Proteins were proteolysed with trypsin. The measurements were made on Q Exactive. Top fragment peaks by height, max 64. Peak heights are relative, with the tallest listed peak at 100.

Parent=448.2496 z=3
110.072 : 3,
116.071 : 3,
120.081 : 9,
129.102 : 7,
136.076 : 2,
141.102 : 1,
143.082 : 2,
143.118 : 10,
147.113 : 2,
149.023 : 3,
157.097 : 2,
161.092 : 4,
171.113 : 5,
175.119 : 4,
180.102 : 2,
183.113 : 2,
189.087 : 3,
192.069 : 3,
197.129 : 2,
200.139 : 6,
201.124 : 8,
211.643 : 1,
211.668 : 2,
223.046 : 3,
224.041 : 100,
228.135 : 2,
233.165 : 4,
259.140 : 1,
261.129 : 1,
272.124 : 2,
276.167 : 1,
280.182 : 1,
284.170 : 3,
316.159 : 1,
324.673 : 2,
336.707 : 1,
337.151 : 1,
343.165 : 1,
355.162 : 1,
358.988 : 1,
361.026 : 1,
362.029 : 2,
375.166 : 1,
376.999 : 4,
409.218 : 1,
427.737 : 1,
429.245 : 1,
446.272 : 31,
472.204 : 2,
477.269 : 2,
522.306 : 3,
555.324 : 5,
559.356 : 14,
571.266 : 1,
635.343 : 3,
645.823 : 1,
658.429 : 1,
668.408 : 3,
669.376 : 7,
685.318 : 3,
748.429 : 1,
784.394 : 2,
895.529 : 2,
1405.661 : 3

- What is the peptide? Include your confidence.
  AVEDGVNVIGLTR, probability 99%

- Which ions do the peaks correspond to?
  a2 143.118, b2 171.113, y1 175.119, y2-17 259.140, DGV internal 272.124, y2 276.167, y5^2+ 280.182, y4-17 429.245, y4 446.272, b5 472.204, y5 559.356, b6 571.266, y6 658.429, b7 685.318, b8 784.394

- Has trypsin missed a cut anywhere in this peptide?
  No site was missed.

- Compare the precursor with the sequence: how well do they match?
  Compared with the calculated m/z (448.2490), the error amounts to +1.3 ppm.

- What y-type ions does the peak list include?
  y1, y2, y4, y5 and y6.